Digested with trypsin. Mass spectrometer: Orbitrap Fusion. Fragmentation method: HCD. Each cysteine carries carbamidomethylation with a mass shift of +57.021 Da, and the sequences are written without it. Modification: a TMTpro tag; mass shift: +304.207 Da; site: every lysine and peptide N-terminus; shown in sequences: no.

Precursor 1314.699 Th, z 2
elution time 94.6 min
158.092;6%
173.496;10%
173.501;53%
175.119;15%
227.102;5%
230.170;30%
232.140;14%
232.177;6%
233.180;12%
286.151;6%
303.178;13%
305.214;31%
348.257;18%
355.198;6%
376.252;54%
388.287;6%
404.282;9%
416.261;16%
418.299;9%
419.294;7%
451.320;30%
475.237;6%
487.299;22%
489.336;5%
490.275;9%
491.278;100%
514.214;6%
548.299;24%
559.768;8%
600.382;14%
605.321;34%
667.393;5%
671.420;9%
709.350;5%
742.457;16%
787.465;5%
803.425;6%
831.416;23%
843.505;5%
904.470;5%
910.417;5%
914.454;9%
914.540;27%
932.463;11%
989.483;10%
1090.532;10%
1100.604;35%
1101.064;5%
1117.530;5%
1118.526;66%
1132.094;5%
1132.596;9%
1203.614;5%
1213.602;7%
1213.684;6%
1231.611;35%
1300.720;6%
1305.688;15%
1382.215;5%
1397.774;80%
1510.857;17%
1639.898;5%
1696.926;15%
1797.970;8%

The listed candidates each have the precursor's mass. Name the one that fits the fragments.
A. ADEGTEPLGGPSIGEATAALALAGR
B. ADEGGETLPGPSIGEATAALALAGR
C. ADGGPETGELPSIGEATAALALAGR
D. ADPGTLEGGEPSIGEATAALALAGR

C.

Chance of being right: 0.99
Annotation: [(158.092, "y1-17"), (175.119, "y1"), (227.102, "internal PE"), (232.140, "y2"), (286.151, "y3-17"), (303.178, "y3"), (305.214, "intact tag"), (348.257, "a1"), (355.198, "internal PSIG"), (376.252, "b1"), (416.261, "y4"), (487.299, "y5"), (491.278, "b2"), (514.214, "internal PETGE"), (548.299, "b3"), (600.382, "y6"), (605.321, "b4"), (671.420, "y7"), (742.457, "y8"), (803.425, "a6"), (831.416, "b6"), (843.505, "y9"), (904.470, "a7"), (914.454, "b7-18"), (914.540, "y10"), (932.463, "b7"), (989.483, "b8"), (1090.532, "a9"), (1100.604, "y12"), (1118.526, "b9"), (1203.614, "a10"), (1213.602, "b10-18"), (1213.684, "y13"), (1231.611, "b10"), (1300.720, "y14"), (1305.688, "precursor-18^2+"), (1397.774, "y15"), (1510.857, "y16"), (1639.898, "y17"), (1696.926, "y18"), (1797.970, "y19")]